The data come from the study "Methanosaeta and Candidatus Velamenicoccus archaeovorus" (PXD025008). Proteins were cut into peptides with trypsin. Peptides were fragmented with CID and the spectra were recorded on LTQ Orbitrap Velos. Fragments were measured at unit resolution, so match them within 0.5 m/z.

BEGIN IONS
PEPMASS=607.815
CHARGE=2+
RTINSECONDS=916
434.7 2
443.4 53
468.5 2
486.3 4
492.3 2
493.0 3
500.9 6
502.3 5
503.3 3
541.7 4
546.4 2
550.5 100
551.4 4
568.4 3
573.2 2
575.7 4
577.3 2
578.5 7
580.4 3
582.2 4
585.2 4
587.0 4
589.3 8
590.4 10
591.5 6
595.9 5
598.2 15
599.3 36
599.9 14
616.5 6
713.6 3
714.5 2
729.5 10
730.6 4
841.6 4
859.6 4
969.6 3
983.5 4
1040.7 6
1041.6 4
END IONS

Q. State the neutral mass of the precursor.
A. 1213.615 Da = 2 × (m/z − 1.00728).

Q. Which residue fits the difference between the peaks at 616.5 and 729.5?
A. The difference is 113.0, which corresponds to leucine or isoleucine (L/I), residue mass 113.1.

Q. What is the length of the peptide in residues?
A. The peptide is 10 residues long.

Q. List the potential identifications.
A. DVDRLNQQAR
Conf.: 99%
Next best: none in contention

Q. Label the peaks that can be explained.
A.
443.4 y7++
468.5 b4-H2O+
486.3 b4+
502.3 y4+
550.5 y9++
599.3 precursor-H2O++
616.5 y5+
713.6 b6+
729.5 y6+
730.6 y6+ isotope
841.6 b7+
969.6 b8+
983.5 y8-NH3+
1040.7 b9+
1041.6 b9+ isotope

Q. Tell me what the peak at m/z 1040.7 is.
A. The signal at m/z 1040.7 corresponds to b9+, namely the first 9 residues (DVDRLNQQA), charge 1+.